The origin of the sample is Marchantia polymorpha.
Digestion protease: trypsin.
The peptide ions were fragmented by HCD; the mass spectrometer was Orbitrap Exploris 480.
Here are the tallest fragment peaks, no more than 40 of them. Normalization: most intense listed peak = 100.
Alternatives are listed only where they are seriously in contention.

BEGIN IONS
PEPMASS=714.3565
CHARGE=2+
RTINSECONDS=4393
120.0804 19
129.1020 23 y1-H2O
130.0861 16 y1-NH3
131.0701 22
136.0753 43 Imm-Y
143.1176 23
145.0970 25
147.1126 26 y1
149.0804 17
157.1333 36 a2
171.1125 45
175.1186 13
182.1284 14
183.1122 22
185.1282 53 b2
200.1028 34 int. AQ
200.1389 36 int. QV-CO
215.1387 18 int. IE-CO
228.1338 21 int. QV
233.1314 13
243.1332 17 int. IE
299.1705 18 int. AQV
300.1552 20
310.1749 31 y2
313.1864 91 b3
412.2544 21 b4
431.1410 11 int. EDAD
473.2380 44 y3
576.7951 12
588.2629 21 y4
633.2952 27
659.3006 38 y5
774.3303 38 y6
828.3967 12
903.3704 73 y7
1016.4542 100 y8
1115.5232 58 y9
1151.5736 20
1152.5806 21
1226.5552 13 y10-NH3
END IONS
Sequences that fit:
1. LAQVIEDADYYK [99%]
Formula: C65H98N14O22
Protein: Clathrin light chain (AXG93_3661s1410, A0A176VMV7)
Position in protein: 186-197
Observed mass: 1426.698 Da
Order not fixed by the main ion series: L1-A2